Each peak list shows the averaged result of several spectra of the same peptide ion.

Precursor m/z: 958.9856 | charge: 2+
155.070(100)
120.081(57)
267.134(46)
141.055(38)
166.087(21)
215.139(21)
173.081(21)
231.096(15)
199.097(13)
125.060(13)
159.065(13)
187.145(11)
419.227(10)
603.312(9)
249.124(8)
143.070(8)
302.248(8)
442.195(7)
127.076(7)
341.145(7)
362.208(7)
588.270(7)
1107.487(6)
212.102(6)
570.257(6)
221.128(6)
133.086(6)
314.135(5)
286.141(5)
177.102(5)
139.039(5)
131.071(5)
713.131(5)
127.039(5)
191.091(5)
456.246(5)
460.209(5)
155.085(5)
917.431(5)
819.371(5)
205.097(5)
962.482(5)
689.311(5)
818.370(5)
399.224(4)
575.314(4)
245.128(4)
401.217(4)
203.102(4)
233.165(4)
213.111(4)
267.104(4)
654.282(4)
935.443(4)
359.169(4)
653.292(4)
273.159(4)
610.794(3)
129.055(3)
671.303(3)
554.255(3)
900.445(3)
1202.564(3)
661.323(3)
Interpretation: TETQQTFVN[Deamidated]GLLGFITF (very high)
Mods: deamidation on N9 | Molecular formula: C89H133N19O28 | Share of listed intensity explained: 39% | Backbone bonds with an ion: 8 of 16
Peak identities:
120.081: imm F
267.134: y2+
166.087: y1+
231.096: b2+
419.227: GFIT internal
249.124: y2-H2O+
442.195: b4-H2O+
362.208: y3-H2O+
588.270: b5+
1107.487: b10+
570.257: b5-H2O+
314.135: b3-H2O+
286.141: N[Deamidated]GL internal
460.209: b4+
917.431: b8-H2O+
819.371: b7-NH3+
689.311: b6+
818.370: b7-H2O+
399.224: N[Deamidated]GLL internal
203.102: a2+
935.443: b8+
671.303: b6-H2O+
1202.564: b11-H2O+
661.323: a6+

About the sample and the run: organism=Escherichia coli. MS2 fragmentation method: HCD.